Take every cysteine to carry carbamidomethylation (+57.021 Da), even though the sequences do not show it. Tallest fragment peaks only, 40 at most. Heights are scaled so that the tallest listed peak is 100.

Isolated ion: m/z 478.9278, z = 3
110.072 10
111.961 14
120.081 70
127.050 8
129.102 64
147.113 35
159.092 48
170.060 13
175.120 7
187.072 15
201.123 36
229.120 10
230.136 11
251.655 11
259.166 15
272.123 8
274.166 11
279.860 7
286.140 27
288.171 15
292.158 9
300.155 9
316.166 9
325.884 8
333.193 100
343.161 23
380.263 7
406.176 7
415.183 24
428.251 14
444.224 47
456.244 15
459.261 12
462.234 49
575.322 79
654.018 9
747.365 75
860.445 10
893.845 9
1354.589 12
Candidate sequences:
1) FKDALLGDIEWK, probability 0.99
Chemical formula: C68H103N15O19 | Calculated mass: 1433.7555 Da | Explained intensity: 75% | Cleavages seen: 6 of 11 | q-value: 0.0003 | Observed mass: 1433.762 Da | Residues the ladder does not order: F1-A4, G7-D8, I9-E10
Matched peaks:
- 147.113: y1
- 333.193: y2
- 747.365: y6
- 462.234: b4
- 575.322: b5
- 860.445: b8
- 129.102: y1-H2O
- 316.166: y2-NH3
- 444.224: b4-H2O
- 187.072: internal DA
- 201.123: internal DI-CO
- 229.120: internal DI
- 286.140: internal LGD
- 300.155: internal DAL
- 415.183: internal GDIE
- 428.251: internal KDAL
- 120.081: imm(F)
- 159.092: imm(W)

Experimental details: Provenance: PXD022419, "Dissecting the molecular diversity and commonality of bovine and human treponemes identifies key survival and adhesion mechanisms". The sample: organism: Treponema pedis; material: cell pellet. Enzyme used for proteolysis: trypsin. Instrument | Q Exactive.